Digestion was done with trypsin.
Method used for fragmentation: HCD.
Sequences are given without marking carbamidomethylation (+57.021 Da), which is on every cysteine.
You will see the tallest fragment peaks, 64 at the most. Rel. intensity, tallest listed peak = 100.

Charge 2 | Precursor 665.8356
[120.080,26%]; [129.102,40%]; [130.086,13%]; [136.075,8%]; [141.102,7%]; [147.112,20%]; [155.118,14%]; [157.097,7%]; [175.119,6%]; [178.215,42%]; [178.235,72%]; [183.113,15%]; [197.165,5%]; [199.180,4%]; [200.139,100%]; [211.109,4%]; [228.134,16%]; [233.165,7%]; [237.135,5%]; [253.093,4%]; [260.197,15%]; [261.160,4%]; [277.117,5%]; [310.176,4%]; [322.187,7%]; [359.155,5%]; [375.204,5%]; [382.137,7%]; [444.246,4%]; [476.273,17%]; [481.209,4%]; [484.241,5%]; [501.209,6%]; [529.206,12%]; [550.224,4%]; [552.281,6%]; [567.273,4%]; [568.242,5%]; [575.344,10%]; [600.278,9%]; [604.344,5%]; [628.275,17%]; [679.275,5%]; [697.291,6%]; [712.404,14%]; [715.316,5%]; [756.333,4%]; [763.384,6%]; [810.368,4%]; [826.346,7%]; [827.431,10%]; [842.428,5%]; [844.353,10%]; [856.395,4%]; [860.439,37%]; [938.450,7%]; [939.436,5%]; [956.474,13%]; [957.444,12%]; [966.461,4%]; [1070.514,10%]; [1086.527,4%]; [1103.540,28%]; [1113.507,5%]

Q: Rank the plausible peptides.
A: {"NIFEDHVSELK": "almost certain"}

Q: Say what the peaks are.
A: {"F immonium": 120.080, "y1-18": 129.102, "y1-17": 130.086, "y1": 147.112, "a2": 200.139, "b2-17": 211.109, "b2": 228.134, "int IF-28": 233.165, "int HV": 237.135, "int DH": 253.093, "y2": 260.197, "int IF": 261.160, "int FE": 277.117, "b3": 375.204, "int EDH": 382.137, "y4": 476.273, "int EDHV": 481.209, "int FEDH": 529.206, "y9(2+)": 552.281, "y5": 575.344, "y6": 712.404, "b6": 756.333, "y7": 827.431, "y8-18": 938.450, "y8-17": 939.436, "y8": 956.474, "y9-17": 1086.527, "y9": 1103.540}

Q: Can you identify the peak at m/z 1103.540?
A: m/z 1103.540 = y9; the last 9 residues (FEDHVSELK), charge 1+.

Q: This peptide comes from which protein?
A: Pre-mRNA-processing protein 40B (PRP40B, F4JCC1), residues 564 to 574 (not unique: other genes encoding it, 4).